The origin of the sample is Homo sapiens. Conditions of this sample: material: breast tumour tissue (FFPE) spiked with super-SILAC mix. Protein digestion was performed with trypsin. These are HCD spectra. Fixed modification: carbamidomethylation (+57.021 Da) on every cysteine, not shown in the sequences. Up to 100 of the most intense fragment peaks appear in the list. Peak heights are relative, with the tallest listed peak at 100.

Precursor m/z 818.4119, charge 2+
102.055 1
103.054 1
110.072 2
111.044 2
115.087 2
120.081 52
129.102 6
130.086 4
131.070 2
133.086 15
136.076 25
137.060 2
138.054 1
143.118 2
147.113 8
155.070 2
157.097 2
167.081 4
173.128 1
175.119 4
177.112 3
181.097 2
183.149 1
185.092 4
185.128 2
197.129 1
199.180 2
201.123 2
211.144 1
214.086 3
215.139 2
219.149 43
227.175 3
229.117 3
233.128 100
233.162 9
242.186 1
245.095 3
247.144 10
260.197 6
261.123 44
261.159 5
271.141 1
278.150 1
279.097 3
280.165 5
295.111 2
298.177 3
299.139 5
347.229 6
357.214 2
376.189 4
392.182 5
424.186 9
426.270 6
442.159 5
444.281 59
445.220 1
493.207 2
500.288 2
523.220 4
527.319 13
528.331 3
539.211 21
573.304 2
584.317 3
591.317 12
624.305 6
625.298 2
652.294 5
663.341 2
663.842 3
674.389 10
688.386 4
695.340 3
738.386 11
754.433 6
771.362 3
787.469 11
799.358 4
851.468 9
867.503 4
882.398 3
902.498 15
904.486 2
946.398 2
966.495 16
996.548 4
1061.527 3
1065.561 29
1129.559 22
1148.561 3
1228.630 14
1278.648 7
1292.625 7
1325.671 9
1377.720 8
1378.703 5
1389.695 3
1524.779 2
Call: FVPYYDLFM[Oxidation]PSLK (confidence 65%) or FVPYYDIFM[Oxidation]PSLK (confidence 30%)
The I/L forms fit the peaks equally well.
Measured neutral mass: 1634.809 Da
Marked peaks, assuming the first:
- 147.113: y1
- 260.197: y2
- 347.229: y3
- 444.281: y4
- 591.317: y5
- 738.386: y6
- 851.468: y7
- 966.495: y8
- 1129.559: y9
- 1292.625: y10
- 695.340: y11++
- 247.144: b2
- 129.102: y1-H2O
- 130.086: y1-NH3
- 242.186: y2-H2O
- 426.270: y4-H2O
- 527.319: y5-CH4SO
- 573.304: y5-H2O
- 674.389: y6-CH4SO
- 787.469: y7-CH4SO
- 902.498: y8-CH4SO
- 1065.561: y9-CH4SO
- 1228.630: y10-CH4SO
- 1325.671: y11-CH4SO
- 663.341: y11-CH4SO++
- 219.149: a2
- 280.165: internal PSL-H2O
- 298.177: internal PSL
- 376.189: internal DLF
- 392.182: internal YDL
- 424.186: internal PYY
- 442.159: internal YYD
- 523.220: internal DLFM[Oxidation]
- 539.211: internal PYYD
- 652.294: internal PYYDL
- 120.081: imm(F)
- 136.076: imm(Y)
- 663.842: y11-CH4SO++ M+1